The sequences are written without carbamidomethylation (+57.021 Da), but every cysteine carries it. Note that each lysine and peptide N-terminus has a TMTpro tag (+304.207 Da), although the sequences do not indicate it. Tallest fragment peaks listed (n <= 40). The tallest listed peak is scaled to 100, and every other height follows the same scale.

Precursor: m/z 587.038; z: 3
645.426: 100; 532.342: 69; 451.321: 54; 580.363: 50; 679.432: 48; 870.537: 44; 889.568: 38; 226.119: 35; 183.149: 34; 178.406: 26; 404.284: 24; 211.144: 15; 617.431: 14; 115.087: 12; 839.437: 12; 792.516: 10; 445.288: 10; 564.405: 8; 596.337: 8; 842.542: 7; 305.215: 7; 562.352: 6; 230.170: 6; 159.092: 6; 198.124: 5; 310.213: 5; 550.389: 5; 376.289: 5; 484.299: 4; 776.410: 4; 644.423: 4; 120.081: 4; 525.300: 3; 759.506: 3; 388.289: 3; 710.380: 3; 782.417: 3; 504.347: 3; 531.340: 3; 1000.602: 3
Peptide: VQLPQPLVEK (confidence 0.99)
Matched intensity: 83% | Bond coverage: 8 of 9 | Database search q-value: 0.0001 | Measured neutral mass: 1758.092 Da
What each peak is: 451.32 -> y1, 580.36 -> y2, 679.43 -> y3, 792.52 -> y4, 889.57 -> y5, 445.29 -> y5 2+, 404.28 -> b1, 532.34 -> b2, 645.43 -> b3, 870.54 -> b5, 562.35 -> y2-H2O, 1000.60 -> y6-NH3, 376.29 -> a1, 504.35 -> a2, 617.43 -> a3, 842.54 -> a5, 183.15 -> internal LP-CO, 198.12 -> internal PQ-CO, 211.14 -> internal LP, 226.12 -> internal PQ, 310.21 -> internal PLV, 305.22 -> cleaved tag

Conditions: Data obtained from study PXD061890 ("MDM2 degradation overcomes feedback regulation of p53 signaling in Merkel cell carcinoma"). Biological source: Homo sapiens. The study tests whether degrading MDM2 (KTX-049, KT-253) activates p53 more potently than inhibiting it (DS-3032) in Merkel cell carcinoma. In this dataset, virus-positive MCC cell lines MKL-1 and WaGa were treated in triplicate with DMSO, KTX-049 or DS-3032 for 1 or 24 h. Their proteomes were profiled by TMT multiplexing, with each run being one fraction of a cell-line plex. Proteolysis was carried out with trypsin. Spectra were acquired by HCD fragmentation; the instrument was Orbitrap Fusion Lumos.